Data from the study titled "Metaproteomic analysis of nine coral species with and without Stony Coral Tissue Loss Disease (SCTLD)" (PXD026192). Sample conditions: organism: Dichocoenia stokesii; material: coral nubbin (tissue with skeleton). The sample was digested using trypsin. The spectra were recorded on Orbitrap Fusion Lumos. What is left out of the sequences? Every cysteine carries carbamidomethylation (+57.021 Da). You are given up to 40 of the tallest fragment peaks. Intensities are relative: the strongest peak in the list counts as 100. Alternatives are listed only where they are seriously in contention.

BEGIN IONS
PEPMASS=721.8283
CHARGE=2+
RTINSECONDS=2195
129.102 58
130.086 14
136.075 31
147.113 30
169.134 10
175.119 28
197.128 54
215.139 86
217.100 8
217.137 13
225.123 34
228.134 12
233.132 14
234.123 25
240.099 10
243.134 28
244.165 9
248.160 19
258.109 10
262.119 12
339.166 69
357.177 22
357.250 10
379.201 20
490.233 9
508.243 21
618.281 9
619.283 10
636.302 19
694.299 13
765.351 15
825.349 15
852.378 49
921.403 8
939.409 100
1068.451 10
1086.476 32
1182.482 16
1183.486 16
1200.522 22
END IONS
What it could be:
- ELNFSSEQEMTK [secure]
Formula: C60H95N15O24S
Theoretical neutral mass: 1441.6395 Da
Precursor mass error: +1.8 ppm
Intensity explained: 75%
Cleavages seen: 10 of 11
Stretches of unproven order: E1-L2
Identified fragments:
y(1)-H2O: 129.102
y(1)-NH3: 130.086
y(1): 147.113
a(2): 215.139
b(2)-H2O: 225.123
internal-LN: 228.134
internal-NF-CO: 234.123
internal-EQ-H2O: 240.099
b(2): 243.134
y(2): 248.160
internal-EQ: 258.109
internal-NF: 262.119
b(3)-H2O: 339.166
b(3): 357.177
y(3): 379.201
y(4)-H2O: 490.233
y(4): 508.243
y(5): 636.302
y(6): 765.351
y(7): 852.378
y(8)-H2O: 921.403
y(8): 939.409
y(9): 1086.476
y(10)-NH3: 1183.486
y(10): 1200.522